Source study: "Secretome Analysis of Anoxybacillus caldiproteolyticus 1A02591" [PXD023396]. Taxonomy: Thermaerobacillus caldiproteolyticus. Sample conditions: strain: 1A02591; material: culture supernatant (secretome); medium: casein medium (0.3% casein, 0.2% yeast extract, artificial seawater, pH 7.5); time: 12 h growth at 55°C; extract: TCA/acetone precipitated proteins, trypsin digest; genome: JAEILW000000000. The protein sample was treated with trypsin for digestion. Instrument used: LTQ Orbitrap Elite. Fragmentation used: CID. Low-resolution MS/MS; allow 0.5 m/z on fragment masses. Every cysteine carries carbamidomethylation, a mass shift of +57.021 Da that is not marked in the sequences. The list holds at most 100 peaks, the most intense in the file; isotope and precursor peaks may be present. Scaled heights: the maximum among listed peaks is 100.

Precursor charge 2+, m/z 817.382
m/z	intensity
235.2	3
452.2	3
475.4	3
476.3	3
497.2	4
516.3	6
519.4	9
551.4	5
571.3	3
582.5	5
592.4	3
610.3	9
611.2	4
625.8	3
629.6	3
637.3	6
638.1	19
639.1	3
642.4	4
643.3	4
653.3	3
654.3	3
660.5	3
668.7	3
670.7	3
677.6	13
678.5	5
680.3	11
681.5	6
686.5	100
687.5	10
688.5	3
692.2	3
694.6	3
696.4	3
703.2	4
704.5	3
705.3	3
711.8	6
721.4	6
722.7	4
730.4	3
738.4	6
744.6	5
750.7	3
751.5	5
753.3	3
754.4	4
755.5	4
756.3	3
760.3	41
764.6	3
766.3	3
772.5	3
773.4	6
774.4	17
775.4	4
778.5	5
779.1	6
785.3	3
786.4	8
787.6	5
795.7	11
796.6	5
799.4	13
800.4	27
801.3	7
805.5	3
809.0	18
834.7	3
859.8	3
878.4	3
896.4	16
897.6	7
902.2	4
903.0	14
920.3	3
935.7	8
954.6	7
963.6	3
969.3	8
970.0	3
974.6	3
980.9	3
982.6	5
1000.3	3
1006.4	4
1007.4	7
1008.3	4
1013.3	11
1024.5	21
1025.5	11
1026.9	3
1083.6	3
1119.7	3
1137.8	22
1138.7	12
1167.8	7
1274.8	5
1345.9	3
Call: DFPHLQTDEYVNR
Match probability: 99%
Modifications: none
Elemental formula: C72H104N20O24
Calculated monoisotopic mass: 1632.7532 Da
Explained intensity: 46%
Precursor neutral mass: 1632.749 Da
Peak annotations:
- 235.2: a2
- 497.2: b4
- 551.4: y4
- 592.4: b5-H2O
- 610.3: b5
- 611.2: b5 isotope
- 638.1: y10²⁺
- 677.6: y11-H2O²⁺
- 680.3: y5
- 681.5: y5 isotope
- 686.5: y11²⁺
- 721.4: b6-NH3
- 738.4: b6
- 760.3: y12²⁺
- 878.4: y7-H2O
- 896.4: y7
- 897.6: y7 isotope
- 954.6: b8
- 1024.5: y8
- 1025.5: y8 isotope
- 1083.6: b9
- 1137.8: y9
- 1138.7: y9 isotope
- 1274.8: y10